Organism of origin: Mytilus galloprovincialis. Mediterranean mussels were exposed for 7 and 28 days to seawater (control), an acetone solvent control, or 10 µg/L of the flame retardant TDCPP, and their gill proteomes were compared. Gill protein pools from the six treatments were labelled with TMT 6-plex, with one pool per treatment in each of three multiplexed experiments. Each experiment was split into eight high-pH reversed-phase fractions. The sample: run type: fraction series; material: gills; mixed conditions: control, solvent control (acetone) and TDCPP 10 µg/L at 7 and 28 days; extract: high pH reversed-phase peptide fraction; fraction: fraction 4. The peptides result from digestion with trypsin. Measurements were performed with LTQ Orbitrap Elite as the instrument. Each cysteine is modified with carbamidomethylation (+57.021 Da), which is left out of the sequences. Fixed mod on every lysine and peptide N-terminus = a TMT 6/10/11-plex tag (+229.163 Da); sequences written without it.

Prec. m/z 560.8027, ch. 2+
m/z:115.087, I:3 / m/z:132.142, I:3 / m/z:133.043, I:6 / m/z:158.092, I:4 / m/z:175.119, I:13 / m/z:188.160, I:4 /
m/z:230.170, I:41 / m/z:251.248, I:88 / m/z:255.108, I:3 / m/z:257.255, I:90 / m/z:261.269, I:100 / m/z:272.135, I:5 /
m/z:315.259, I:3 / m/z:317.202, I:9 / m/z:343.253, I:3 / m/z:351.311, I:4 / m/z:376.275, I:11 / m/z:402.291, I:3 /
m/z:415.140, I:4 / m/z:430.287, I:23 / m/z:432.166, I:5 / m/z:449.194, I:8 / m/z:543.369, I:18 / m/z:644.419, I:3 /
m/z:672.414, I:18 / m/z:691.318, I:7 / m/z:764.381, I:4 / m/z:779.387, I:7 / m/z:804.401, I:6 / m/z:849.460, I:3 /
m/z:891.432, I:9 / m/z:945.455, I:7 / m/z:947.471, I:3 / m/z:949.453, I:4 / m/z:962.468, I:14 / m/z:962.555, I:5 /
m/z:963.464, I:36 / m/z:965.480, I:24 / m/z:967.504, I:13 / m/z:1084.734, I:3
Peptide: SIIECNR - secure
Mods: only the fixed ones
Chemical formula: C43[13C]4H82N13[15N]O15S
Monoisotopic mass: 1119.5909 Da
Precursor error: -0.1 ppm
Share of listed intensity explained: 27%
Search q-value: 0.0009
Species: Mytilus galloprovincialis
Order not shown by the fragments: C5-N6
Identified fragments: 230.17 [tag ion]; 430.29 [b2]; 543.37 [b3]; 672.41 [b4]; 175.12 [y1]; 317.20 [b1]; 449.19 [y3]; 691.32 [y5]; 804.40 [y6]; 133.04 [imm. C(cam)]; 272.14 [y2-NH3]; 432.17 [y3-NH3]; 158.09 [y1-NH3]; 644.42 [a4]; 402.29 [a2]